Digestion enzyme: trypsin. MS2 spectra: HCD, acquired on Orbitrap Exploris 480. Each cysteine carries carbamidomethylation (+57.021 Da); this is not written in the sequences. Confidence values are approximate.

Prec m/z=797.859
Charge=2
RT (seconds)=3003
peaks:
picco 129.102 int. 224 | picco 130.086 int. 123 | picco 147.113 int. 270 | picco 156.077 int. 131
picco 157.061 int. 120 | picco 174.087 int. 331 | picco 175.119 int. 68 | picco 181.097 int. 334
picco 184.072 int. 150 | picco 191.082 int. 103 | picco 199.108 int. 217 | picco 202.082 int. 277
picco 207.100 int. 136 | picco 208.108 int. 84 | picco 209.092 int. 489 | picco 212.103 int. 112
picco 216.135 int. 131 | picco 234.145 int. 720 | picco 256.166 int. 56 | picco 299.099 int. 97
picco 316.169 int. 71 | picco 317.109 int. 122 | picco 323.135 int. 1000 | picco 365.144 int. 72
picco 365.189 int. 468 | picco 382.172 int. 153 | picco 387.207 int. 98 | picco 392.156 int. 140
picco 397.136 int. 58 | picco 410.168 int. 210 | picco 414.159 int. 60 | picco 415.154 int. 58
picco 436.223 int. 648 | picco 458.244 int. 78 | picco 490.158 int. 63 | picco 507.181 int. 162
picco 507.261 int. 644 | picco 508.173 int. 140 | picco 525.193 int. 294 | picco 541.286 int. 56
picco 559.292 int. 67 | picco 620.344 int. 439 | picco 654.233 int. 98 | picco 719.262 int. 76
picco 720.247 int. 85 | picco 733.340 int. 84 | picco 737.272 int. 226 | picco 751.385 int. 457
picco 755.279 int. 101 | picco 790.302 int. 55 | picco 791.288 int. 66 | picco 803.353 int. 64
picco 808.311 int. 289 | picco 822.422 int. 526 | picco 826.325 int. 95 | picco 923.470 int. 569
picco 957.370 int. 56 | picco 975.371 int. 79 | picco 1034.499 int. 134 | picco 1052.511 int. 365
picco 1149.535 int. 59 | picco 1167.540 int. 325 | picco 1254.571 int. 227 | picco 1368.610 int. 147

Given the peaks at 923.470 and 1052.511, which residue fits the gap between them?
The observed gap, 129.041, agrees with the residue mass of glutamate (E), 129.043.

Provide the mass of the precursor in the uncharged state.
1593.703 Da; that is (m/z − 1.00728) times 2.

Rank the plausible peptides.
EPNSDETAMLAAMSK 99%

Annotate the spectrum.
y1+ = 147.113; y2+ = 234.145; y3+ = 365.189; y4+ = 436.223; y5+ = 507.261; y6+ = 620.344; y7+ = 751.385; y8+ = 822.422; y9+ = 923.470; y10+ = 1052.511; y11+ = 1167.540; y12+ = 1254.571; y13+ = 1368.610; y14++ = 733.340; b9+ = 975.371; y1-H2O+ = 129.102; y1-NH3+ = 130.086; y2-H2O+ = 216.135; y10-H2O+ = 1034.499; y11-H2O+ = 1149.535; b2-H2O+ = 209.092; b3-H2O+ = 323.135; b4-H2O+ = 410.168; b5-H2O+ = 525.193; b6-H2O+ = 654.233; b7-H2O+ = 755.279; b8-H2O+ = 826.325; b9-H2O+ = 957.370; a2+ = 199.108; internal NS-CO = 174.087; internal NS-H2O = 184.072; internal NS = 202.082; internal PN = 212.103; internal LAA = 256.166; internal NSD-H2O = 299.099; internal AML = 316.169; internal NSD = 317.109; internal AMLA = 387.207; internal PNSD = 414.159

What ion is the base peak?
Assignment for m/z 323.135: b3-H2O+, i.e. the first 3 residues (EPN), charge 1+ after loss of water.